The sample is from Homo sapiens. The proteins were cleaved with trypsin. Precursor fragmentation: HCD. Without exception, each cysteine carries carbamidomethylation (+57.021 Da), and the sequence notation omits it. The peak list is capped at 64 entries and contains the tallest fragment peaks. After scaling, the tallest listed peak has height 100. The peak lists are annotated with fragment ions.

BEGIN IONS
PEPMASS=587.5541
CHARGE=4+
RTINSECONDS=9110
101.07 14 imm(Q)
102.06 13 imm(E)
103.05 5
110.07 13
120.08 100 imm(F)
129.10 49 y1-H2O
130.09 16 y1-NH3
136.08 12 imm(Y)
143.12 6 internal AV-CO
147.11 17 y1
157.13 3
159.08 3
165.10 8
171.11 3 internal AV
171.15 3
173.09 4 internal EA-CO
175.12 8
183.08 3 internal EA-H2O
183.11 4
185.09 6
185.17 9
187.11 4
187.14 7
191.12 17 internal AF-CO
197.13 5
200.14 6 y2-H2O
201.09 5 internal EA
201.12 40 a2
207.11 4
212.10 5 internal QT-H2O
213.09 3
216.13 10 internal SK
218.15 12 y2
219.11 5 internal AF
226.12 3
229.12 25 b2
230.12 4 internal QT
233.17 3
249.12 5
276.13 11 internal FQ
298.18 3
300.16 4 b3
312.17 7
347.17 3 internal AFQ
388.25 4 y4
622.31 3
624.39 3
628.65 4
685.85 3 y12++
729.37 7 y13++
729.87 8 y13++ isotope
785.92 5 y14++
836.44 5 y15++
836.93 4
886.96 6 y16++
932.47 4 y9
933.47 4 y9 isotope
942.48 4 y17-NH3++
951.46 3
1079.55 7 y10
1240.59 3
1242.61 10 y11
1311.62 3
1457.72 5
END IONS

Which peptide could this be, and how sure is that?
VEAFQTTISKYFSERGDAVAK, 0.99

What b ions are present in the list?
b2 and b3.

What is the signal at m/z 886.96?
You are looking at y16++ at m/z 886.96, which corresponds to the last 16 residues (TTISKYFSERGDAVAK), charge 2+.

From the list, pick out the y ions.
y1, y2, y4, y9, y10, y11, y12, y13, y14, y15 and y16.

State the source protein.
Proteasome activator complex subunit 2 (PSME2, Q9UL46), residues 157 to 177.